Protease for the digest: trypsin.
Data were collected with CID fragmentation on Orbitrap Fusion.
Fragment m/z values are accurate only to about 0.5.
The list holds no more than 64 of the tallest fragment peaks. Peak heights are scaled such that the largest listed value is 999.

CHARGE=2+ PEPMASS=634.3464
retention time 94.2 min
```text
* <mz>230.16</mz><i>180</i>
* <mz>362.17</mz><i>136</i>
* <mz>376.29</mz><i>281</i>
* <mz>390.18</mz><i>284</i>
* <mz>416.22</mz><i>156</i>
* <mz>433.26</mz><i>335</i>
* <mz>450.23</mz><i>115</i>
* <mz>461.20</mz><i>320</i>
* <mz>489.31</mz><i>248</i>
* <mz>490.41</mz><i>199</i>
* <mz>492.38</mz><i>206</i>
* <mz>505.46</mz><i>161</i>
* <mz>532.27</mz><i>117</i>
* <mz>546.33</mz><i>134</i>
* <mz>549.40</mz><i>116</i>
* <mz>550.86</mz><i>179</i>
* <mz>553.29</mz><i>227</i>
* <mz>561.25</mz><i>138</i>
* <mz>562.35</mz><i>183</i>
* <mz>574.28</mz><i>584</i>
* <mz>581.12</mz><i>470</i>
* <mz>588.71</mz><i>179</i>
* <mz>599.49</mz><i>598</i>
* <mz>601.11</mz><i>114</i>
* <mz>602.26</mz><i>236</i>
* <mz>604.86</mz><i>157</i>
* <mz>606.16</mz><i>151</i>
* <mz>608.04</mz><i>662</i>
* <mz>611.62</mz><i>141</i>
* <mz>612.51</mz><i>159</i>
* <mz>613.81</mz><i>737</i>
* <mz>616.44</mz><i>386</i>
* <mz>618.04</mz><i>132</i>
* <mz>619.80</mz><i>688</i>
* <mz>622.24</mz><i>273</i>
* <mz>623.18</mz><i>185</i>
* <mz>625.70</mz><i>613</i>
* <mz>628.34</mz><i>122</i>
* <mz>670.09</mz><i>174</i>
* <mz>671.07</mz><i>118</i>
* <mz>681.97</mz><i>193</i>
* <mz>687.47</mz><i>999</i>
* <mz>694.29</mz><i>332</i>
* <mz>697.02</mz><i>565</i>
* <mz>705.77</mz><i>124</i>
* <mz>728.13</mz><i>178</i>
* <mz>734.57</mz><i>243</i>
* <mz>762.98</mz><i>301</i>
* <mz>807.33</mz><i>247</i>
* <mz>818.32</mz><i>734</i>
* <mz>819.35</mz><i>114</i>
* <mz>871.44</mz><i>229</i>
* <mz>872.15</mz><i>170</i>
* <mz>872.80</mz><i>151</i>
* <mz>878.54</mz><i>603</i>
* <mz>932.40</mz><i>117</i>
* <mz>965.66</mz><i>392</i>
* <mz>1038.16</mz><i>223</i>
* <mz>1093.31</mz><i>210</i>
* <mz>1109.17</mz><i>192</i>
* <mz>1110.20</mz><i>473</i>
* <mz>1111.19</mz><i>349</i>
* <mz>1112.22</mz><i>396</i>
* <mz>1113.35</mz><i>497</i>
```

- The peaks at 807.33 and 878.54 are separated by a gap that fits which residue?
  The separation is 71.21, consistent with alanine (A) at residue mass 71.04.

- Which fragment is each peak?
  y3 +FQR = 450.23; y4 +M = 581.12; y5 +L = 694.29; y6 +I = 807.33; y7 +A = 878.54; b1 +[TMT6plex]-C[Carbamidomethyl] = 390.18; b2 +A = 461.20; b3 +I = 574.28; b4 +L = 687.47; b5 +M = 818.32; b6 +F = 965.66; a1 = 362.17; a2 = 433.26; a3 = 546.33; precursor-18^2 = 625.70; b5 13C = 819.35

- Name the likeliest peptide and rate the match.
  [TMT6plex]-C[Carbamidomethyl]AILMFQR 99%

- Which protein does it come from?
  Dimethyladenosine transferase (DIMT1, Q9UNQ2), residues 150 to 157.